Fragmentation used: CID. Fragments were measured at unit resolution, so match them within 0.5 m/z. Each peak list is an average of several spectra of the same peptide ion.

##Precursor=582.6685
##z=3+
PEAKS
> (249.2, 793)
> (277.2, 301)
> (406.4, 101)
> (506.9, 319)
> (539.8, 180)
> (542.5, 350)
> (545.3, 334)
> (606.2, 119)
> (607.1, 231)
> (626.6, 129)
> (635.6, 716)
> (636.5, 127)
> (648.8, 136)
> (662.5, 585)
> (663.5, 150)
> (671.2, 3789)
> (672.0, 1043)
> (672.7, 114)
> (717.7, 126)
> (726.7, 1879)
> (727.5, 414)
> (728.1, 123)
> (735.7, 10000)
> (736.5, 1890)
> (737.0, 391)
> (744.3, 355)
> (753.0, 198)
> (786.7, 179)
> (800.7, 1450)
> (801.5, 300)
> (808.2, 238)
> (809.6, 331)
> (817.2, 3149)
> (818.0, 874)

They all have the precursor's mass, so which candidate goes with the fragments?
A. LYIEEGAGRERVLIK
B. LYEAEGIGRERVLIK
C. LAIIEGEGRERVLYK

Answer: B, LYEAEGIGRERVLIK. Totals of matched b and y ions: 6 for A, 11 for B and 4 for C.

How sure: 0.99
Annotated peaks:
y(9)²⁺ 542.5
y(11)²⁺ 635.6
y(12)²⁺ 671.2
y(13)²⁺ 735.7
y(14)²⁺ 817.2
y(14)³⁺ 545.3
b(2) 277.2
b(14)²⁺ 800.7
y(13)-H2O²⁺ 726.7
a(2) 249.2